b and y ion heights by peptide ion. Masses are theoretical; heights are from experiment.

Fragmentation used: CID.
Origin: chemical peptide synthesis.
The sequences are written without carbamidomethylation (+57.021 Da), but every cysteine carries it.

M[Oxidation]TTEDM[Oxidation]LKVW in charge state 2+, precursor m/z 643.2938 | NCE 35
205.10 40 y1
249.09 10 b2
304.17 45 y2
346.69 1 y5²⁺
350.14 6 b3
432.26 25 y3
479.18 6 b4
491.71 33 b8²⁺
541.25 100 b9²⁺
545.34 8 y4
594.21 15 b5
692.38 7 y5
741.24 3 b6
807.41 10 y6
854.33 31 b7
936.45 14 y7
982.42 66 b8
1037.50 18 y8
1081.49 85 b9
1138.54 3 y9

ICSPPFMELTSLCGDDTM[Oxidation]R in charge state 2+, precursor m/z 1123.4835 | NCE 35
361.15 1 b3
423.20 2 y3
458.21 1 b4
535.72 1 y9²⁺
538.23 4 y4
555.26 1 b5
586.24 1 y10²⁺
642.78 1 y11²⁺
653.26 1 y5
702.33 3 b6
707.30 4 y12²⁺
710.28 9 y6
833.37 6 b7
846.36 1 y14²⁺
870.31 23 y7
894.88 3 y15²⁺
943.41 100 y16²⁺
962.41 8 b8
983.39 11 y8
986.93 38 y17²⁺
1066.94 1 y18²⁺
1070.42 26 y9
1075.50 8 b9
1171.47 17 y10
1176.54 7 b10
1263.57 4 b11
1284.56 11 y11
1376.66 6 b12
1413.60 14 y12
1536.69 4 b13
1544.64 9 y13
1593.71 1 b14
1691.71 2 y14
1708.74 2 b15
1788.76 4 y15
1823.76 2 b16
1885.81 4 y16
1924.81 1 b17
1972.84 3 y17

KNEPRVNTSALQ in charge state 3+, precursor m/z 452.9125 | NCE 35
147.08 7 y1
235.12 1 b4²⁺
243.15 1 b2
260.16 2 y2
313.17 1 b5²⁺
331.20 1 y3
362.71 1 b6²⁺
372.19 1 b3
418.23 1 y4
444.75 2 y8²⁺
469.24 1 b4
470.25 1 b8²⁺
493.27 1 y9²⁺
519.28 1 y5
549.29 13 b10²⁺
557.80 1 y10²⁺
605.83 100 b11²⁺
614.82 2 y11²⁺
625.34 1 b5
633.32 1 y6
724.41 1 b6
732.39 1 y7
838.45 1 b7
939.50 1 b8
985.54 1 y9
1026.53 1 b9
1097.57 1 b10

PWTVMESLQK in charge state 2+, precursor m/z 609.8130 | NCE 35
275.17 2 y2
284.14 38 b2
368.19 3 y6²⁺
385.19 13 b3
388.26 3 y3
468.25 2 y8²⁺
475.29 17 y4
484.26 8 b4
561.29 6 y9²⁺
604.33 8 y5
615.30 1 b5
735.37 36 y6
744.34 11 b6
831.37 4 b7
834.44 26 y7
935.49 100 y8
944.45 2 b8
1072.51 6 b9
1121.57 7 y9

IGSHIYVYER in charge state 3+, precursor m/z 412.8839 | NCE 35
171.11 3 b2
175.12 10 y1
198.11 2 b4²⁺
234.12 22 y3²⁺
254.65 10 b5²⁺
258.14 1 b3
283.65 14 y4²⁺
304.16 19 y2
336.18 31 b6²⁺
365.18 13 y5²⁺
385.71 8 b7²⁺
395.20 41 b4
421.72 8 y6²⁺
467.22 100 y3
467.25 100 b8²⁺
490.25 13 y7²⁺
508.29 9 b5
531.77 4 b9²⁺
533.77 7 y8²⁺
562.28 78 y9²⁺
566.29 48 y4
671.35 3 b6
729.36 26 y5
770.42 1 b7
842.44 5 y6
933.48 1 b8

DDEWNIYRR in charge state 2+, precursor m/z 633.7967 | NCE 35
231.06 2 b2
304.19 1 y4²⁺
331.22 1 y2
360.10 2 b3
361.21 1 y5²⁺
454.25 30 y6²⁺
494.28 1 y3
518.77 100 y7²⁺
546.18 2 b4
576.28 71 y8²⁺
607.37 1 y4
660.23 1 b5
721.41 1 y5
773.31 1 b6
907.49 1 y6
936.37 1 b7
1036.53 1 y7
1092.47 6 b8
1151.56 1 y8

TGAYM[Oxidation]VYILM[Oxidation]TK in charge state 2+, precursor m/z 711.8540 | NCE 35
230.11 8 b3
248.16 5 y2
393.18 5 b4
395.20 27 y3
442.25 2 y7²⁺
508.28 48 y4
515.77 6 y8²⁺
540.21 8 b5
597.30 40 y9²⁺
621.36 49 y5
632.82 7 y10²⁺
639.28 24 b6
661.33 4 y11²⁺
784.43 100 y6
802.34 13 b7
883.50 61 y7
915.43 22 b8
1028.51 15 b9
1030.53 45 y8
1175.55 9 b10
1193.59 12 y9
1264.63 2 y10
1276.60 3 b11
1321.65 1 y11

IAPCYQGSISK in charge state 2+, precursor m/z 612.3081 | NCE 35
185.13 1 b2
234.14 1 y2
282.18 1 b3
310.17 1 y6²⁺
347.23 1 y3
434.26 1 y4
442.21 1 b4
491.28 1 y5
520.25 100 y9²⁺
555.77 2 y10²⁺
605.28 1 b5
619.34 1 y6
733.33 1 b6
782.40 1 y7
790.36 1 b7
877.39 1 b8
942.43 1 y8
990.47 1 b9
1039.49 6 y9
1077.50 1 b10
1110.52 1 y10

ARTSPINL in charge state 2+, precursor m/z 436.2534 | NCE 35
132.10 7 y1
228.15 9 b2
246.14 52 y2
257.14 4 b5²⁺
313.68 13 b6²⁺
329.19 1 b3
359.23 1 y3
370.71 82 b7²⁺
400.73 1 y7²⁺
416.23 12 b4
456.28 10 y4
513.28 1 b5
543.31 1 y5
626.36 100 b6
644.36 3 y6
740.40 46 b7

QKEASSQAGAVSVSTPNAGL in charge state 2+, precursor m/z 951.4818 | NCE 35
374.20 4 y4
386.20 1 b3
457.24 3 b4
471.26 100 y5
479.73 1 b10²⁺
529.27 1 b11²⁺
544.27 2 b5
572.30 25 y6
622.32 2 b13²⁺
631.30 2 b6
659.34 37 y7
665.83 2 b14²⁺
716.36 5 b15²⁺
758.40 17 y8
759.36 10 b7
764.88 5 b16²⁺
821.91 8 b17²⁺
830.40 11 b8
845.44 83 y9
857.42 9 b18²⁺
885.93 26 b19²⁺
887.42 22 b9
887.45 22 y19²⁺
944.50 1 y10
958.46 4 b10
1015.54 6 y11
1057.53 63 b11
1072.56 15 y12
1143.60 14 y13
1144.56 20 b12
1243.63 50 b13
1271.66 4 y14
1330.66 16 b14
1358.69 6 y15
1431.71 44 b15
1445.72 21 y16
1516.76 1 y17
1528.76 1 b16
1642.80 1 b17
1645.80 2 y18